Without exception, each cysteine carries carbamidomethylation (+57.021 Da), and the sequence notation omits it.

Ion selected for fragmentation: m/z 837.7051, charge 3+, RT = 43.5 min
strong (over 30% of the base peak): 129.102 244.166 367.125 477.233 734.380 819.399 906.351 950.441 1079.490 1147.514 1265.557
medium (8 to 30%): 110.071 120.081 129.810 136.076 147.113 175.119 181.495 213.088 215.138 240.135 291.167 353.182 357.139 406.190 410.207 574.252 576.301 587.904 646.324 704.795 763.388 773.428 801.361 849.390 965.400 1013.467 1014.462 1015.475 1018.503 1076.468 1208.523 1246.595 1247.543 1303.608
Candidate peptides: {"NKDSSDSGDVAAVGEETDSAVADGSK": "99%"}
Modifications: none
Chemical formula: C98H159N29O48
Mass error: +1.7 ppm
Intensity explained: 46%
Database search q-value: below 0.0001
Protein match: Aspartic protease 3 (ASP3, Q6J6C2)
Residues: 233-258
Neutral mass: 2510.093 Da
Order taken from the database: N1-D9, V10-A11, S19-A20, G24-S25
Peak identities: 1265.557 -> y13, 906.351 -> b9, 477.233 -> y5, 950.441 -> y10, 129.102 -> y1-H2O, 1079.490 -> y11, 734.380 -> y8, 1076.468 -> b11, 576.301 -> y6, 1247.543 -> y13-H2O, 849.390 -> y9, 1208.523 -> y12, 291.167 -> y3, 574.252 -> b12(2+), 406.190 -> y4, 147.113 -> y1

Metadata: Species: Toxoplasma gondii ME49. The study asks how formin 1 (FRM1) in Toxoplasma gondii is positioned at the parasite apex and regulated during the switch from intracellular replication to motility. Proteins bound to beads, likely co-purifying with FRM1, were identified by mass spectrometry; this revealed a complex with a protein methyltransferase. Experimental condition: strain: ME49; extract: in-gel tryptic digest. The digesting enzyme was trypsin. Recorded on Orbitrap Eclipse.